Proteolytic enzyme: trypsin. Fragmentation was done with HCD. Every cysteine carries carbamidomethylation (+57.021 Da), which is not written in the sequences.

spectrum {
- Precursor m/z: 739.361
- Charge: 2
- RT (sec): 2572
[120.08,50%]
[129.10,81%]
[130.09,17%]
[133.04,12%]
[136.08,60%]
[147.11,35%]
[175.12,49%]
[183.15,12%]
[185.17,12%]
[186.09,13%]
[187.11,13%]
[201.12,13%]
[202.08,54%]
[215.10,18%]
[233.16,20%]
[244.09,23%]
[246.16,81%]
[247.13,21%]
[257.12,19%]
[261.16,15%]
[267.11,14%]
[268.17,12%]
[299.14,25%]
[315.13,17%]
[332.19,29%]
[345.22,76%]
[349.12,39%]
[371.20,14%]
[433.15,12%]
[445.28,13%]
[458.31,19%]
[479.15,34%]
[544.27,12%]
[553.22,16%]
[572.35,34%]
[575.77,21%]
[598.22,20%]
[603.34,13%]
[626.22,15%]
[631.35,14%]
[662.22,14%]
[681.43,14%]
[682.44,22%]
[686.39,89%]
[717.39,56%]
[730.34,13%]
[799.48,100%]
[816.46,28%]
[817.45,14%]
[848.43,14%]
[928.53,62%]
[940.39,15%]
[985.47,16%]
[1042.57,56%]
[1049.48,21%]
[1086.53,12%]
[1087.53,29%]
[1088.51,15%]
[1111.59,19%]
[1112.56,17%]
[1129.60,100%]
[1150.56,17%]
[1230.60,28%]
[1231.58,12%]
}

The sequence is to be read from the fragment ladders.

With a charge of 2+, the precursor at m/z 739.361 amounts to 1476.707 Da as a neutral molecule.

y series from the C-terminal end, starting value H2O + H+ (19.018):
y1 175.12: +156.10 = R
y2 246.16: +71.04 = A
y3 345.22: +99.06 = V
y4 458.31: +113.09 = L/I
y5 572.35: +114.04 = N
y6 686.39: +114.04 = N
y7 799.48: +113.09 = L/I
y8 928.53: +129.05 = E
y9 1042.57: +114.04 = N
y10 1129.60: +87.03 = S
End of the y ladder to MH+: 348.11 = a stretch that the mass alone does not identify

We read the b series from the N-terminus, starting from a proton (1.007):
b? 202.08: +201.07 = a gap, perhaps N + S
b? 349.12: +147.04 = M(+15.99)

Putting the steps together: (201.07 Da)M(ox)SNELNNLVAR. This is not a full sequence. Leu and Ile weigh the same, so both are written L.

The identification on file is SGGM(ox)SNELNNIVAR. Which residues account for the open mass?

SGG weighs 201.075, for the gap of 201.07.
Total: 1476.699 Da calculated, 1476.707 Da from the precursor.

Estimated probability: 0.99
Assignments: 175.12 is y1, 202.08 is b3, 244.09 is NE internal, 246.16 is y2, 345.22 is y3, 349.12 is b4, 458.31 is y4, 572.35 is y5, 686.39 is y6, 799.48 is y7, 928.53 is y8, 1042.57 is y9, 1111.59 is y10-H2O, 1112.56 is y10-NH3, 1129.60 is y10